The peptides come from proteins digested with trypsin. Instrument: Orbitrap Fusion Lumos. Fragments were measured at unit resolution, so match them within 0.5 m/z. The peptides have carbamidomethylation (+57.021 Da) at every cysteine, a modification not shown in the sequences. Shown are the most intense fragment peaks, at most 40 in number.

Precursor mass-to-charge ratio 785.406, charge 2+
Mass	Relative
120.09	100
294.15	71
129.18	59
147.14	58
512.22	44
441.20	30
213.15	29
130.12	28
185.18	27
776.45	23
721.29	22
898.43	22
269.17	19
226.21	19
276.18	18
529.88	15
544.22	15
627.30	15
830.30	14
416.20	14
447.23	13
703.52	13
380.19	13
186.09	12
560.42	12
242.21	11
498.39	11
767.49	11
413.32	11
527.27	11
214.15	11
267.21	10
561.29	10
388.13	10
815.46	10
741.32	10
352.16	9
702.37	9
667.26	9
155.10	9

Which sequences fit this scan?
KPGNFQGTLDAFFK (prob. 0.99)

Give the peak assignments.
120.09 [immonium F] | 129.18 [y1-H2O] | 147.14 [y1] | 226.21 [b2] | 276.18 [y2-H2O] | 294.15 [y2] | 380.19 [b4-NH3] | 441.20 [y3] | 512.22 [y4] | 527.27 [b5-NH3] | 529.88 [b10^2] | 544.22 [b5] | 627.30 [y5] | 721.29 [y13^2] | 776.45 [prec-H2O^2] | 830.30 [b8] | 898.43 [y8]

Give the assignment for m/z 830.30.
At m/z 830.30: b8, corresponding to the first 8 residues (KPGNFQGT), charge 1+.